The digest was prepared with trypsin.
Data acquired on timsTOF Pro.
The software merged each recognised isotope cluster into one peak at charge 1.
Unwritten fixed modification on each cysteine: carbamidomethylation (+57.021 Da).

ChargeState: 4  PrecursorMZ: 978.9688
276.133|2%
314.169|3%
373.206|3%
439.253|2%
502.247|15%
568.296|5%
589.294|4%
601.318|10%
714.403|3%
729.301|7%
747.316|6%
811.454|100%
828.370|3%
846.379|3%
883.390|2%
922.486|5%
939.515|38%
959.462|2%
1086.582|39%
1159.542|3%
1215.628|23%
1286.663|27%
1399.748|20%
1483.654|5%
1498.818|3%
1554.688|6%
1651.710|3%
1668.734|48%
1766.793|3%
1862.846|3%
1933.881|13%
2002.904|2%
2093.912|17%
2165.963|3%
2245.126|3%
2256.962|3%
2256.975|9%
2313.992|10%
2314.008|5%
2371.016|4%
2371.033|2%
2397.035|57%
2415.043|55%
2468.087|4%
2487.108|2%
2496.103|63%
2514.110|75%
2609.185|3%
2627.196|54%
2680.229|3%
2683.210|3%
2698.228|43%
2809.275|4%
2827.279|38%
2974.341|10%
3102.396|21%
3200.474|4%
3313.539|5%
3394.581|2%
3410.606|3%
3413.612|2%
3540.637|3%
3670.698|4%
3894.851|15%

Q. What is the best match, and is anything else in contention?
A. KYEATLEKCCAEANPPACYGTVLAEFQPLVEEPK, high, 99%

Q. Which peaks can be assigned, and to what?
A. 276.133 int FQ, 314.169 int LAE, 373.206 y3, 439.253 int PLVE, 502.247 y4, 568.296 int PLVEE, 601.318 y5, 714.403 y6, 811.454 y7, 883.390 b15++, 922.486 y8-NH3, 939.515 y8, 1086.582 y9, 1215.628 y10, 1286.663 y11, 1399.748 y12, 1483.654 b12, 1498.818 y13, 1554.688 b13, 1651.710 b14-NH3, 1668.734 b14, 1862.846 b16, 1933.881 b17, 2093.912 b18, 2245.126 y20, 2256.975 b19, 2313.992 b20, 2397.035 b21-H2O, 2415.043 b21, 2496.103 b22-H2O, 2514.110 b22, 2609.185 b23-H2O, 2627.196 b23, 2680.229 b24-H2O, 2698.228 b24, 2809.275 b25-H2O, 2827.279 b25, 2974.341 b26, 3102.396 b27, 3394.581 b30-NH3, 3540.637 b31

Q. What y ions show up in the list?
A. y3, y4, y5, y6, y7, y8, y9, y10, y11, y12, y13 and y20.

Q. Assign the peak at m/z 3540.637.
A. m/z 3540.637: b31, the first 31 residues (KYEATLEKCCAEANPPACYGTVLAEFQPLVE), charge 1+.

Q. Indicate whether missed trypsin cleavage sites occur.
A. 2 missed: after K1 and K8.